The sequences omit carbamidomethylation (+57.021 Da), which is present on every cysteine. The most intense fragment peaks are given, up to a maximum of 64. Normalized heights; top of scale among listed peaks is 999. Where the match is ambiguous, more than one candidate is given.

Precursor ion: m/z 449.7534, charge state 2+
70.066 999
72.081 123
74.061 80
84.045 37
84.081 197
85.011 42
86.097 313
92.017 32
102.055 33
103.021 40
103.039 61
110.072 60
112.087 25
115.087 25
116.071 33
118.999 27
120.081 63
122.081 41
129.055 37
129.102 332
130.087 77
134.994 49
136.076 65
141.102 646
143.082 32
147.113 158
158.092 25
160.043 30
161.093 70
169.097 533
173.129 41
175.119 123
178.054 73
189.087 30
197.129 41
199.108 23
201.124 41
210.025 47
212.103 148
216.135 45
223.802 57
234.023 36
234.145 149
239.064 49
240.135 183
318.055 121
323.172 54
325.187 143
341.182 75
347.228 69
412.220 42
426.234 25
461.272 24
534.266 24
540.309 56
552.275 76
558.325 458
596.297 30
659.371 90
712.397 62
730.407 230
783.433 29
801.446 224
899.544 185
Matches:
1) PAATPNLSK, probability 0.90
Molecular formula: C39H67N11O13
Bond coverage: 8 of 8
Residues whose order the peaks leave open: none
Assignments: 70.066 (immonium P), 141.102 (a2), 169.097 (b2), 558.325 (y5), 129.102 (y1-H2O), 86.097 (immonium L/I), 730.407 (y7), 801.446 (y8), 84.081 (immonium K-NH3), 240.135 (b3), 147.113 (y1), 234.145 (y2), 212.103 (int. PN), 325.187 (int. PNL), 659.371 (y6), 74.061 (immonium T), 130.087 (y1-NH3), 552.275 (b6), 341.182 (b4), 347.228 (y3), 712.397 (y7-H2O), 540.309 (y5-H2O), 323.172 (b4-H2O), 216.135 (y2-H2O), 412.220 (int. PNLS), 173.129 (int. LS-CO), 201.124 (int. LS), 143.082 (int. AA), 783.433 (y8-H2O), 115.087 (int. AA-CO), 426.234 (int. TPNL), 461.272 (y4), 534.266 (b6-H2O), 199.108 (int. TP)

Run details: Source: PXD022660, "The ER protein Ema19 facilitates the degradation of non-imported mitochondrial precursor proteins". Organisms in this study: Chlamydomonas reinhardtii and Saccharomyces cerevisiae. The sample: material: cell lysate; medium: full medium with 2% glucose; extract: GFP-Trap co-immunoprecipitation, on-bead tryptic digest. Proteolytic enzyme: trypsin. Analysis was carried out on Q Exactive HF. Processing: isotope clusters collapsed and converted to charge 1; other peaks left as measured.